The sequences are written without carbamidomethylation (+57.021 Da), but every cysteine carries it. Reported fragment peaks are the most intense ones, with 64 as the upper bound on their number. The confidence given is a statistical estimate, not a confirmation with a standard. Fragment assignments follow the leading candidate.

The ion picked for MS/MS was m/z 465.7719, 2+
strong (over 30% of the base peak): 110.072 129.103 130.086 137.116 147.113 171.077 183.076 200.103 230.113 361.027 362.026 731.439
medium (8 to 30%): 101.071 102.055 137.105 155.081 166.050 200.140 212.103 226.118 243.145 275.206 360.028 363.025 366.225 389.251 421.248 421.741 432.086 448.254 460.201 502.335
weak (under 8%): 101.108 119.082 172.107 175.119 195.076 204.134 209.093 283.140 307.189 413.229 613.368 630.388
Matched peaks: y(1)-H2O (129.103), y(6) (731.439), b(2) (200.103), b(2)-NH3 (183.076), y(1) (147.113), y(1)-NH3 (130.086), y(4) (502.335), y(3) (389.251), y(7)-NH3++ (421.741), y(2) (275.206), y(7)-H2O++ (421.248), y(6)++ (366.225), Imm-Q (101.071), y(5) (630.388), y(5)-NH3 (613.368), y(5)-NH3++ (307.189), b(3)-H2O (283.140), a(2) (172.107), Imm-K (101.108)
ID: AQTQLNKK
P(correct): 0.99
Formula: C39H71N13O13; Calculated monoisotopic mass: 929.5294 Da; Error: -0.2 ppm; Explained intensity: 48%; Species: Homo sapiens; Observed mass: 929.529 Da; Order not shown by the fragments: A1-Q2

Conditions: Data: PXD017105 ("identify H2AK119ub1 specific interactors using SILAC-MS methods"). The sample was prepared from Homo sapiens. The proteins had been digested by trypsin. Fragment spectra were generated by HCD and measured on Q Exactive.